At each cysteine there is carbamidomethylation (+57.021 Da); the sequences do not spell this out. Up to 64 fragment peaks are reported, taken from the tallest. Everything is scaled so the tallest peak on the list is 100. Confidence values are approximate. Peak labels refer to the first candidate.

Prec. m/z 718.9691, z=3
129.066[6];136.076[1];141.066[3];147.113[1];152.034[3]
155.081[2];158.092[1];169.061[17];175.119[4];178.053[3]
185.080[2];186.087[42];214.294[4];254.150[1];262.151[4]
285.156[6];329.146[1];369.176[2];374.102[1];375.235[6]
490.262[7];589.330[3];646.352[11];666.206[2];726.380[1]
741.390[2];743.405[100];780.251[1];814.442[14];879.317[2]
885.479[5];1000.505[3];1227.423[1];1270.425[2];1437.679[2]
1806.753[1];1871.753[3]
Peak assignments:
m/z 175.119: y1 +R
m/z 262.151: y2 +S
m/z 375.235: y3 +L
m/z 490.262: y4 +D
m/z 589.330: y5 +V
m/z 646.352: y6 +G
m/z 743.405: y7 +P
m/z 814.442: y8 +A
m/z 885.479: y9 +A
m/z 1000.505: y10 +D
m/z 186.087: b2 +GQ
m/z 285.156: b3 +V
m/z 666.206: b7
m/z 780.251: b8 +N
m/z 879.317: b9 +V
m/z 1270.425: b12 +EM(ox)D
m/z 726.380: y7-NH3
m/z 1806.753: y18-CH4SO
m/z 169.061: b2-NH3
m/z 158.092: a2
m/z 155.081: int(PG)
m/z 254.150: int(PGV)
m/z 369.176: int(PGVD)
Leading candidate: GQVGGDVNVEM(ox)DAAPGVDLSR + an iron(III) ion in place of three protons (+52.911 Da) (site open)
Confidence: strong
Protein: Keratin, type I cytoskeletal 14 (KRT14, P02533)
Protein positions: 262-282
Taxon: Homo sapiens

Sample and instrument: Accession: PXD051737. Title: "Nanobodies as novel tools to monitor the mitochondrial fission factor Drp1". Source species: Homo sapiens. Experimental condition: strain: HEK293; material: cell lysate pull-down (bound fraction); extract: nanotrap immunoprecipitation. Protein digestion was performed with trypsin. Spectra were acquired on Q Exactive HF. Note that fragments of known charge are reported as if singly charged.